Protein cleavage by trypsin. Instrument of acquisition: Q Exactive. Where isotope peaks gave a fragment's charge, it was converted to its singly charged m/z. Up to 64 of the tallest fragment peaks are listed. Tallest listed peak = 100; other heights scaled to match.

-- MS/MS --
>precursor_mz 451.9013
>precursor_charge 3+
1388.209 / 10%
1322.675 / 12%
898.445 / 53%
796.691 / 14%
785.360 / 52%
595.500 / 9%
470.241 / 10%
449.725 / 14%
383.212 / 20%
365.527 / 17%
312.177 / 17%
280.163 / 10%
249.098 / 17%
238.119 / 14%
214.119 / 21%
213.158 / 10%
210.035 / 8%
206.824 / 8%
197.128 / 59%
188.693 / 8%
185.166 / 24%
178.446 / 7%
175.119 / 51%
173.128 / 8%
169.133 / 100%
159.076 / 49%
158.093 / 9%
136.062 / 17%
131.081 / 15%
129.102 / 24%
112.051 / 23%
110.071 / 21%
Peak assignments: 175.12 (y1 +R) | 312.18 (y2 +H) | 383.21 (y3 +A) | 470.24 (y4 +S) | 785.36 (y7 +SNN) | 898.45 (y8 +I) | 449.73 (y8^2) | 365.53 (y10^3 +PV) | 159.08 (b2 +TG) | 158.09 (y1-NH3) | 131.08 (a2) | 169.13 (int(PV-CO)) | 185.17 (int(VI-CO)) | 197.13 (int(PV)) | 213.16 (int(VI)) | 110.07 (imm. H)
Proposed sequence: TGTPVISNNSAHR
ID confidence: very high, 99%
PTMs: none
Elemental formula: C55H92N20O20
Precursor error: +1.8 ppm
Explained intensity: 71%
Cleavages seen: 8 of 12
Measured neutral mass: 1352.682 Da
Residues whose order the peaks leave open: T1-G2, P4-V5, S7-N9